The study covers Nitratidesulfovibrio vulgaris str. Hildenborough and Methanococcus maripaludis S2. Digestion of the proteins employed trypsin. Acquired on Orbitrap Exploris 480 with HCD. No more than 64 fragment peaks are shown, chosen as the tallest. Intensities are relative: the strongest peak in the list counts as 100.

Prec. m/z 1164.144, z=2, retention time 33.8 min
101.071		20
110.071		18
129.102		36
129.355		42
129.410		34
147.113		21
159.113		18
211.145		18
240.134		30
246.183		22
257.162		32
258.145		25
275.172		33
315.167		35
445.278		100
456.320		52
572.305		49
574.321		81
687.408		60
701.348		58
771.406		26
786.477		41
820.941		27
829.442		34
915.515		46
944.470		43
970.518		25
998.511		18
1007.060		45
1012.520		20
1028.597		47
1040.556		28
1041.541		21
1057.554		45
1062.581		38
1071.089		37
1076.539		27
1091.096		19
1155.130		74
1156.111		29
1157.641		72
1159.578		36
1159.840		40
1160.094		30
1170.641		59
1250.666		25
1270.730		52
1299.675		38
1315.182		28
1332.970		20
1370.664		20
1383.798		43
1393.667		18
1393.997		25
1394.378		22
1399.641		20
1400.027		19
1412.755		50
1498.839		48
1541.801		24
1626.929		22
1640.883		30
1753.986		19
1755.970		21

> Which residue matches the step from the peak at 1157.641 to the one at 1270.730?
The gap is 113.089, which matches leucine or isoleucine (L/I), residue mass 113.084.

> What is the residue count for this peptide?
20 residues.

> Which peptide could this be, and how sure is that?
SVQKEEKDLLELEVIEGLQK
Assignment confidence: firm, 99%

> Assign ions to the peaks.
101.071 -> imm. Q, 129.102 -> y1-H2O, 147.113 -> y1, 159.113 -> a2, 257.162 -> y2-H2O, 258.145 -> y2-NH3, 275.172 -> y2, 315.167 -> b3, 445.278 -> y4, 572.305 -> b5, 574.321 -> y5, 687.408 -> y6, 701.348 -> b6, 771.406 -> b13 2+, 786.477 -> y7, 820.941 -> b14 2+, 829.442 -> b7, 915.515 -> y8, 944.470 -> b8, 970.518 -> b17 2+, 1007.060 -> y17 2+, 1028.597 -> y9, 1057.554 -> b9, 1062.581 -> y18-NH3 2+, 1071.089 -> y18 2+, 1091.096 -> b19 2+, 1155.130 -> precursor-H2O 2+, 1157.641 -> y10, 1170.641 -> b10, 1270.730 -> y11, 1299.675 -> b11, 1383.798 -> y12, 1412.755 -> b12, 1498.839 -> y13, 1541.801 -> b13, 1626.929 -> y14, 1640.883 -> b14, 1755.970 -> y15